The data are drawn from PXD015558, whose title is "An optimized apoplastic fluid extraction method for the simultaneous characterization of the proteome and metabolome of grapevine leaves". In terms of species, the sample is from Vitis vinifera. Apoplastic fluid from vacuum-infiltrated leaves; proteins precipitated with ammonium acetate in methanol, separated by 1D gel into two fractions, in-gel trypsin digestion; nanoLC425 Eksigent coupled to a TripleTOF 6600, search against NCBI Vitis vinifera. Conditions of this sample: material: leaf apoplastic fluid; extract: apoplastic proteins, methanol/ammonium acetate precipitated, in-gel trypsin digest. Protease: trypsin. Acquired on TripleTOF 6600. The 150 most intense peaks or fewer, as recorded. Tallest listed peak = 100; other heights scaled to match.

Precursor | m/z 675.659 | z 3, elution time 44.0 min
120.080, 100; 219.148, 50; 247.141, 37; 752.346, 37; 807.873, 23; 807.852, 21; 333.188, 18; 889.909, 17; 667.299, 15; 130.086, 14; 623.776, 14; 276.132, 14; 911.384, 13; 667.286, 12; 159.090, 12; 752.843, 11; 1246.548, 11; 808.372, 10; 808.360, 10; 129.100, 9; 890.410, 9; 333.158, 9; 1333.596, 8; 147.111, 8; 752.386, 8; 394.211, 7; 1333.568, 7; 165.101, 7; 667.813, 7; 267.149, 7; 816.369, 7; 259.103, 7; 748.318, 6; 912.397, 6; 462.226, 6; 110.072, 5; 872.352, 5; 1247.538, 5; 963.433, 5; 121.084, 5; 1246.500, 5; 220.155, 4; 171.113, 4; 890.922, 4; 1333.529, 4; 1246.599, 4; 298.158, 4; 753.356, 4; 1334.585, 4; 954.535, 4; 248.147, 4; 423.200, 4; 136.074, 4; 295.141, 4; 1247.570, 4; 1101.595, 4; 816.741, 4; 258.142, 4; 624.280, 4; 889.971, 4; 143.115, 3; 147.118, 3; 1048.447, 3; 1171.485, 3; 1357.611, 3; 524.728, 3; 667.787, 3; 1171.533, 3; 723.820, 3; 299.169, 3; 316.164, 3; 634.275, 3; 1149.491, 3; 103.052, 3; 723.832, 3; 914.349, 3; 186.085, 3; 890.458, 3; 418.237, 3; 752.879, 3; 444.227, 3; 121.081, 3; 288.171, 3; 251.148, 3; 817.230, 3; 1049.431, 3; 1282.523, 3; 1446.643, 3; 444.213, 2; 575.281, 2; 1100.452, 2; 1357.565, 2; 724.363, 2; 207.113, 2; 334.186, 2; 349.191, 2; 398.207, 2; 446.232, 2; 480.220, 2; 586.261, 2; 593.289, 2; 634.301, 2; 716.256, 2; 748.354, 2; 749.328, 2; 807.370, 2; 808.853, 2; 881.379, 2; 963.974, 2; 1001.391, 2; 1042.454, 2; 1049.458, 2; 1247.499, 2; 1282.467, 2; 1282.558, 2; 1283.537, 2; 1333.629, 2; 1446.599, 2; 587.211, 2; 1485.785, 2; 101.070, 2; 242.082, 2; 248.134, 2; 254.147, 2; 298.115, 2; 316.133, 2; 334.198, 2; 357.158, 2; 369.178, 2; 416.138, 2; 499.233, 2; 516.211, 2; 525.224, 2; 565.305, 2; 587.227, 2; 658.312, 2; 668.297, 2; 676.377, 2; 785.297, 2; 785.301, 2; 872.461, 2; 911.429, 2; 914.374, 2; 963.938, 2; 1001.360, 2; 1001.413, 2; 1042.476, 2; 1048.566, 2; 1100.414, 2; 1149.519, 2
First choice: VFFQGISPTHYNGDEWK, secure
Mods: none
Calculated mass: 2023.9428 Da
Share of listed intensity explained: 70%
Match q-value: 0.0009
What each peak is: y1 147.111, y2 333.188, y3 462.226, y5 634.275, y6 748.318, y7 911.384, y8 1048.447, y8^2 524.728, y9 1149.491, y10 1246.548, y10^2 623.776, y11 1333.568, y11^2 667.299, y12 1446.643, y12^2 723.832, y13^2 752.346, y14^2 816.369, y15^2 889.909, y16^2 963.433, b2 247.141, b3 394.211, y1-18 129.100, y1-17 130.086, y2-17 316.164, y3-18 444.227, y8-17^2 516.211, y14-18^2 807.370, y14-17^2 807.873, y15-17^2 881.379, a2 219.148, int. GI-28 143.115, int. GI 171.113, int. QG 186.085, int. FQ-28 248.134, int. GIS 258.142, int. FF-28 267.149, int. FQ 276.132, int. FF 295.141, int. QGI 299.169, int. FQG 333.158, int. NGDE 416.138, int. FFQ 423.200, int. FQGI 446.232, int. FFQG 480.220, int. PTHY 499.233, immonium Q 101.070, immonium H 110.072, immonium F 120.080, immonium Y 136.074, immonium W 159.090, immonium F M+1 121.081, immonium F M+1 121.084, a2 M+1 220.155, b2 M+1 248.147, y2 M+1 334.186, y8^2 M+1 525.224, y10^2 M+1 624.280, y6 M+1 749.328, y13^2 M+1 752.843, y13^2 M+2 753.356, y14-17^2 M+1 808.372, y15^2 M+1 890.410, y15^2 M+2 890.922, y7 M+1 912.397, y16^2 M+1 963.938, y8 M+1 1049.458, y10 M+1 1247.538, y11 M+1 1334.585